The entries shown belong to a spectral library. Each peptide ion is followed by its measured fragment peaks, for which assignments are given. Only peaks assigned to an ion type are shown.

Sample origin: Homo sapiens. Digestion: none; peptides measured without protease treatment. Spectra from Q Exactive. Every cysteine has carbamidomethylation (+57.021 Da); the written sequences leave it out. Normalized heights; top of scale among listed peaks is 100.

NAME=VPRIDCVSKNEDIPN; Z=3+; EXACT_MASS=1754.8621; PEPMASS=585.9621
<peak mz="133.061" i="6"/> y1
<peak mz="159.113" i="4"/> internal VS-CO
<peak mz="187.107" i="2"/> internal VS
<peak mz="213.087" i="16"/> y2-NH3
<peak mz="216.134" i="2"/> internal SK
<peak mz="230.113" i="100"/> y2
<peak mz="244.093" i="4"/> internal NE
<peak mz="353.230" i="2"/> b3
<peak mz="359.119" i="5"/> internal NED
<peak mz="581.340" i="8"/> b5
<peak mz="640.821" i="2"/> b11-H2O++
<peak mz="641.317" i="6"/> b11-NH3++
<peak mz="698.331" i="3"/> b12-H2O++
<peak mz="754.879" i="3"/> b13-H2O++
<peak mz="812.442" i="9"/> a7
<peak mz="840.438" i="17"/> b7
<peak mz="899.479" i="2"/> a8
<peak mz="909.458" i="5"/> b8-H2O
<peak mz="927.472" i="13"/> b8
<peak mz="1037.558" i="2"/> b9-H2O
<peak mz="1055.566" i="8"/> b9
<peak mz="1151.590" i="5"/> b10-H2O
<peak mz="1169.618" i="14"/> b10
<peak mz="1298.650" i="27"/> b11
<peak mz="1498.765" i="29"/> a13
<peak mz="1509.744" i="15"/> b13-NH3
<peak mz="1526.760" i="42"/> b13
Estimated confidence: 99%

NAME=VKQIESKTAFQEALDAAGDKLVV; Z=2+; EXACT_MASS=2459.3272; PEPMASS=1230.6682
<peak mz="120.081" i="41"/> F immonium
<peak mz="228.170" i="21"/> b2
<peak mz="356.227" i="44"/> b3
<peak mz="458.331" i="58"/> y4
<peak mz="598.351" i="31"/> b5
<peak mz="630.376" i="37"/> y6
<peak mz="701.414" i="25"/> y7
<peak mz="772.454" i="66"/> y8
<peak mz="813.484" i="58"/> b7
<peak mz="887.486" i="41"/> y9
<peak mz="914.521" i="29"/> b8
<peak mz="985.557" i="54"/> b9
<peak mz="1066.038" i="54"/> b20++
<peak mz="1108.566" i="39"/> y21-NH3++
<peak mz="1113.570" i="52"/> b21-H2O++
<peak mz="1114.093" i="25"/> b21-NH3++
<peak mz="1117.085" i="26"/> y21++
<peak mz="1132.619" i="31"/> b10
<peak mz="1163.591" i="32"/> b22-NH3++
<peak mz="1221.666" i="100"/> precursor-H2O++
<peak mz="1222.136" i="83"/> precursor-NH3++
<peak mz="1260.670" i="33"/> b11
<peak mz="1328.676" i="23"/> y13
<peak mz="1460.741" i="27"/> b13
<peak mz="1475.739" i="29"/> y14
<peak mz="1546.807" i="27"/> y15
<peak mz="1573.854" i="43"/> b14
<peak mz="1647.837" i="40"/> y16
<peak mz="1688.882" i="77"/> b15
<peak mz="1759.892" i="25"/> b16
<peak mz="1830.949" i="42"/> b17
<peak mz="2002.980" i="77"/> b19
Estimated confidence: 99%

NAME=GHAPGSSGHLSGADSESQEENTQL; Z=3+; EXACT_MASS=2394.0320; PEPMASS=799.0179
<peak mz="101.071" i="15"/> Q immonium
<peak mz="102.055" i="11"/> E immonium
<peak mz="195.088" i="86"/> b2
<peak mz="216.098" i="19"/> internal SQ
<peak mz="230.113" i="18"/> internal TQ
<peak mz="242.150" i="32"/> y2-H2O
<peak mz="243.133" i="26"/> y2-NH3
<peak mz="248.114" i="10"/> b3-H2O
<peak mz="260.160" i="24"/> y2
<peak mz="266.125" i="100"/> b3
<peak mz="361.207" i="10"/> y3
<peak mz="394.676" i="13"/> b9++
<peak mz="901.433" i="40"/> b10
<peak mz="988.460" i="10"/> b11
<peak mz="1009.413" i="12"/> b21-NH3++
<peak mz="1116.517" i="10"/> b13
<peak mz="1231.546" i="24"/> b14
<peak mz="1318.571" i="10"/> b15
<peak mz="1429.607" i="19"/> b16-H2O
<peak mz="1447.616" i="54"/> b16
<peak mz="1534.653" i="16"/> b17
<peak mz="1644.694" i="20"/> b18-H2O
<peak mz="1662.701" i="40"/> b18
<peak mz="1773.752" i="22"/> b19-H2O
<peak mz="1791.747" i="52"/> b19
<peak mz="1902.777" i="21"/> b20-H2O
<peak mz="1920.794" i="83"/> b20
<peak mz="2034.827" i="41"/> b21
<peak mz="2117.870" i="52"/> b22-H2O
<peak mz="2135.899" i="68"/> b22
Estimated confidence: 99%

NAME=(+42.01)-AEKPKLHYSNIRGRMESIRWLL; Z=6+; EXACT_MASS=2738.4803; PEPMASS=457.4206
<peak mz="102.055" i="2"/> E immonium
<peak mz="110.071" i="2"/> H immonium
<peak mz="114.055" i="3"/> b1
<peak mz="132.101" i="3"/> y1
<peak mz="136.075" i="4"/> Y immonium
<peak mz="159.091" i="2"/> W immonium
<peak mz="201.123" i="2"/> internal SI
<peak mz="226.154" i="2"/> internal KP
<peak mz="579.310" i="1"/> b5-NH3
<peak mz="846.470" i="1"/> b7
<peak mz="1643.925" i="6"/> y13
<peak mz="1730.943" i="9"/> y14
<peak mz="1894.000" i="21"/> y15
<peak mz="2031.060" i="15"/> y16
<peak mz="2144.144" i="20"/> y17
<peak mz="2272.241" i="11"/> y18
<peak mz="2309.225" i="8"/> b19
<peak mz="2369.287" i="58"/> y19
<peak mz="2495.315" i="11"/> b20
<peak mz="2497.358" i="2"/> y20
<peak mz="2580.387" i="19"/> a21
<peak mz="2608.414" i="100"/> b21
<peak mz="2626.425" i="11"/> y21
<peak mz="2739.474" i="10"/> precursor
Estimated confidence: 99%